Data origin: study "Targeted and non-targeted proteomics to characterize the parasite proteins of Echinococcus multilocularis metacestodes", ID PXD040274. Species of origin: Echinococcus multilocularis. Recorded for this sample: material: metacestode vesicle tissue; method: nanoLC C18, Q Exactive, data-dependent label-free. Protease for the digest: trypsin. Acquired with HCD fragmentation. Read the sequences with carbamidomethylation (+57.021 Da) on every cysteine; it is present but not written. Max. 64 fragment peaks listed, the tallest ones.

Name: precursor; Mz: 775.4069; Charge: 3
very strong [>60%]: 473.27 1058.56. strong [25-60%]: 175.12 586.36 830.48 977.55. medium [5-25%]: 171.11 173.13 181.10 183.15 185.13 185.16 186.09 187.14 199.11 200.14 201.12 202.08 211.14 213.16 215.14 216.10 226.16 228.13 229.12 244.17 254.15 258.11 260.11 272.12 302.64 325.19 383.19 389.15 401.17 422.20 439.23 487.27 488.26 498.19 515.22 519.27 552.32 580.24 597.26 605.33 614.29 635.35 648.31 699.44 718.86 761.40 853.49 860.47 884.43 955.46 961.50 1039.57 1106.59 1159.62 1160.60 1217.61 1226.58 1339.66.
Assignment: SNAGNAVPGVANLTPTVLEGMGVR (confidence 90%)
Elemental formula: C98H166N30O33S
Theoretical neutral mass: 2323.1954 Da
Intensity explained: 31%
Bond coverage: 11 of 23
Protein: Hypothetical transcript (EmuJ_000264300, A0A087W2U5)
Location: 152-175
Order not shown by the fragments: S1-N2, A3-A6, P8-L13, G20-V23
Peaks accounted for: y1 = 175.12, b2 = 202.08, internal-GVA = 228.13, internal-VPG = 254.15, internal-AVPG = 325.19, internal-PGVAN = 439.23, b6-NH3 = 498.19, b6 = 515.22, y5 = 519.27, b7-NH3 = 597.26, b7 = 614.29, y6 = 648.31, y7 = 761.40, y8 = 860.47, y9 = 961.50, y10 = 1058.56, y11 = 1159.62
Probably mixed in: LPIGDVATQFFADR, charge 2, m/z 775.41; its peaks: b2 = 211.14, y7 = 884.43, y8 = 955.46, y11 = 1226.58, y12 = 1339.66